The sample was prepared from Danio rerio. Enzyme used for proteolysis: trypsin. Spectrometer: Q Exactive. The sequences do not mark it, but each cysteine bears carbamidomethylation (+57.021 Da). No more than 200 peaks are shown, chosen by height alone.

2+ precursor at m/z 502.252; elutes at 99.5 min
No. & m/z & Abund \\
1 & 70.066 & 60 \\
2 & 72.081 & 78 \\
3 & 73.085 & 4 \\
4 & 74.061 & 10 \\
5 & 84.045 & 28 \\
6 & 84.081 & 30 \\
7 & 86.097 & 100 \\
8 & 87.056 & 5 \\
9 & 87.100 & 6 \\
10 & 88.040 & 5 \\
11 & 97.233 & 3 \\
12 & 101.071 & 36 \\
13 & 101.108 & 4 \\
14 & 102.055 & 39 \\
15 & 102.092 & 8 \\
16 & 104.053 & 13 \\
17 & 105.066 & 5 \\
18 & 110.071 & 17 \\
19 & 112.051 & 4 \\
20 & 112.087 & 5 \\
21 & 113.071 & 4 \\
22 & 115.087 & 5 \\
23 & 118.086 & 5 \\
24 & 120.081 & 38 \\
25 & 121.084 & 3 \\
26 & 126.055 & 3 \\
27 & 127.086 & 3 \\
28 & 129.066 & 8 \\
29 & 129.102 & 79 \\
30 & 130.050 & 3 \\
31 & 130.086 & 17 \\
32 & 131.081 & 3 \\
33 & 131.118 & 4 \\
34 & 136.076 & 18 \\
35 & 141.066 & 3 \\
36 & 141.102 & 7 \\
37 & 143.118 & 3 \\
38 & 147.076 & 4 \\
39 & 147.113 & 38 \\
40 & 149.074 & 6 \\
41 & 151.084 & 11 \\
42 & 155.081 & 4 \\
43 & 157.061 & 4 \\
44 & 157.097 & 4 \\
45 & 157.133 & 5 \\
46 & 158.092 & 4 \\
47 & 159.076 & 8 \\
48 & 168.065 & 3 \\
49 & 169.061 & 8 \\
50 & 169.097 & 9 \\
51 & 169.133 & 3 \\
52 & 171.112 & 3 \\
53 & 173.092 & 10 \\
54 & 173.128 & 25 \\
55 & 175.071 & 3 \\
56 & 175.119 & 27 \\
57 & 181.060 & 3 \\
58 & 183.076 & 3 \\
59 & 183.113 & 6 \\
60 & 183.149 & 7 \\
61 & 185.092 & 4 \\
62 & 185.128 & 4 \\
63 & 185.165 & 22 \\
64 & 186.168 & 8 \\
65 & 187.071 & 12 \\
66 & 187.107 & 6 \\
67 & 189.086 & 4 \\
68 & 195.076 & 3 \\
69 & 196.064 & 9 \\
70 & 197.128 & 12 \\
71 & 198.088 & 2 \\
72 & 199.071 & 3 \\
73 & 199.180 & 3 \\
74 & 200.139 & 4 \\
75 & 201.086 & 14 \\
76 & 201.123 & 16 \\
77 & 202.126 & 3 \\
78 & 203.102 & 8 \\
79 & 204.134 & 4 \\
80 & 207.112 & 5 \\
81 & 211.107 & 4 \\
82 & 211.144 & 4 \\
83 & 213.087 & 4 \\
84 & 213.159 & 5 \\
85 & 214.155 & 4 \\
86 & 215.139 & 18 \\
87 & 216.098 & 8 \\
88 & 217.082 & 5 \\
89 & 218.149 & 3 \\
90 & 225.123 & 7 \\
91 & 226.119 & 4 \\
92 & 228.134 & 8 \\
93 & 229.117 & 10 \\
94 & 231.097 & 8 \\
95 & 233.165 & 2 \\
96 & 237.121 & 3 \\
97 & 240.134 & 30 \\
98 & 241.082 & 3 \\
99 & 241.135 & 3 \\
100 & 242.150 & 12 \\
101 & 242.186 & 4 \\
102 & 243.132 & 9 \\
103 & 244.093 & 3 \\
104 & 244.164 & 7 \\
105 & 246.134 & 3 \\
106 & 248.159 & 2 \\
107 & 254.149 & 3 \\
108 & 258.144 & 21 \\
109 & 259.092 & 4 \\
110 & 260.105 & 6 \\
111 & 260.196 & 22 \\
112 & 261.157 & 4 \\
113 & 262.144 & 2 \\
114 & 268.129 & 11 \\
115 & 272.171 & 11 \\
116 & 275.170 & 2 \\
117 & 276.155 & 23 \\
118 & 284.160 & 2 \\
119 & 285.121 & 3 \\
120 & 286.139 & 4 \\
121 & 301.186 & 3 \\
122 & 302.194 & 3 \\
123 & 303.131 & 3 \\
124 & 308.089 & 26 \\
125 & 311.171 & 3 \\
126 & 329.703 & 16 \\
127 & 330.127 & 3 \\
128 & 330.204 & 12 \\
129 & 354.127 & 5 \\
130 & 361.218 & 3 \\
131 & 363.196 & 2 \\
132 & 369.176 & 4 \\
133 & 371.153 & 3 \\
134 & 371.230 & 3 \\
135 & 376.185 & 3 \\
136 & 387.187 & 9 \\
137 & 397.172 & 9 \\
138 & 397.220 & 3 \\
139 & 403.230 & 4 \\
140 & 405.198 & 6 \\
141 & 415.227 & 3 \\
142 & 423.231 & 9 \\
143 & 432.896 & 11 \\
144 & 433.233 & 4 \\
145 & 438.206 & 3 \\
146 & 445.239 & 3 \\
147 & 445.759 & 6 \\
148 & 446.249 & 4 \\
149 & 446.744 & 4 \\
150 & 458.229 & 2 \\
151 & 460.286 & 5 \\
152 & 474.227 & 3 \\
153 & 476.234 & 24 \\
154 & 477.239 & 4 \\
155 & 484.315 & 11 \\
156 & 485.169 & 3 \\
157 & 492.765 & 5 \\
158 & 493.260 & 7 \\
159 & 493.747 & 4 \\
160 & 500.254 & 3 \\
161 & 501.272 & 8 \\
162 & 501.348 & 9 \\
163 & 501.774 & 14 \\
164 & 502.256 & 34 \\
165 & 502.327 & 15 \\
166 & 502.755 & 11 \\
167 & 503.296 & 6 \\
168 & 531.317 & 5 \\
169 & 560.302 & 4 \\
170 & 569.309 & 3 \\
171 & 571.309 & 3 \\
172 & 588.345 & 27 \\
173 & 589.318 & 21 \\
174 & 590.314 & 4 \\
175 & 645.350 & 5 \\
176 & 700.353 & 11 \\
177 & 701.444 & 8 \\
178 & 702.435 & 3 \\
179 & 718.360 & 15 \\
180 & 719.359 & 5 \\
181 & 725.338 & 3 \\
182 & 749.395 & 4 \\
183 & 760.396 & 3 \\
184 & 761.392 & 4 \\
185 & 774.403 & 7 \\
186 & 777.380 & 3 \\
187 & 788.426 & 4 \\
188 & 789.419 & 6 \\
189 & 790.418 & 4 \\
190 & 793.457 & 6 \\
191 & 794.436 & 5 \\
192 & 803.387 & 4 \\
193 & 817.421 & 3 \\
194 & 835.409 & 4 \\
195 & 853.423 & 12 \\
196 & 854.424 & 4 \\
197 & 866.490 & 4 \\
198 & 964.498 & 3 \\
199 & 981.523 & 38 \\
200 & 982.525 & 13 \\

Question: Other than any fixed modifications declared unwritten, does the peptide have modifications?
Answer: No, there is none to report.

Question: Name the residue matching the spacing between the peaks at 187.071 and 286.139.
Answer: With a residue mass of 99.068, valine (V) matches the gap of 99.068.

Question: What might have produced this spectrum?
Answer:
1. EGVELAEEK (0.99)

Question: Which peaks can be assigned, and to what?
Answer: 86.10 [L/I immonium]; 129.10 [y1-H2O+]; 72.08 [V immonium]; 102.06 [a1+]; 147.11 [y1+]; 84.08 [K-NH3 immonium]; 84.05 [E-H2O immonium]; 476.23 [y4+]; 276.16 [y2+]; 258.14 [a3+]; 589.32 [y5+]; 130.09 [y1-NH3+]; 718.36 [y6+]; 187.07 [b2+]; 700.35 [y6-H2O+]; 268.13 [b3-H2O+]; 387.19 [y3-H2O+]; 397.17 [b4-H2O+]; 169.06 [b2-H2O+]; 159.08 [a2+]; 87.10 [L/I immonium isotope]; 405.20 [y3+]; 719.36 [y6+ isotope]; 286.14 [b3+]; 101.11 [K immonium]; 477.24 [y4+ isotope]; 73.09 [V immonium isotope]; 571.31 [y5-H2O+]; 330.13 [AEE internal]; 458.23 [y4-H2O+]